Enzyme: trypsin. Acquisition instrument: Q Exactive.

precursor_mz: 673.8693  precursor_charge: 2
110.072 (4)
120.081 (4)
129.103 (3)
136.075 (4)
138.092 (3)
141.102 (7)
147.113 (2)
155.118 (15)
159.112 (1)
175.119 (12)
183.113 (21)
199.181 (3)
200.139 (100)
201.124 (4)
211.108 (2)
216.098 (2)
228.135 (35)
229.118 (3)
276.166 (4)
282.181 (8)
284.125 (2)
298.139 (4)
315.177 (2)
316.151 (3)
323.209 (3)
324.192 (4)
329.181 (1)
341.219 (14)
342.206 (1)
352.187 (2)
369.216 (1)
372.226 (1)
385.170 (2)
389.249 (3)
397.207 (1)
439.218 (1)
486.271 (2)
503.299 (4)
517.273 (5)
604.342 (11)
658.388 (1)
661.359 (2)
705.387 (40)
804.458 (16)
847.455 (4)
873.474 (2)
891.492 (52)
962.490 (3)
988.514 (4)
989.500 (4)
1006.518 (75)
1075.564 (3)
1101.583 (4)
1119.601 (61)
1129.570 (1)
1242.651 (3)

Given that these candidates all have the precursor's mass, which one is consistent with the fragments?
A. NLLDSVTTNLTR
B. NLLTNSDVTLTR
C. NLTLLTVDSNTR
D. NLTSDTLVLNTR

Choice A (NLLDSVTTNLTR).

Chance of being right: 99%
Peak assignments:
ion	m/z
y1	175.119
y2	276.166
y3	389.249
y4	503.299
y5	604.342
y6	705.387
y7	804.458
y8	891.492
y9	1006.518
y10	1119.601
b2	228.135
b3	341.219
y3-NH3	372.226
y4-NH3	486.271
y8-H2O	873.474
y9-H2O	988.514
y9-NH3	989.500
y10-H2O	1101.583
b2-NH3	211.108
b3-H2O	323.209
b3-NH3	324.192
b4-NH3	439.218
a2	200.139
int VT-H2O	183.113
int VT	201.124
int TN	216.098
int LD	229.118
int LDS-H2O	298.139
int LDS	316.151
int TNL	329.181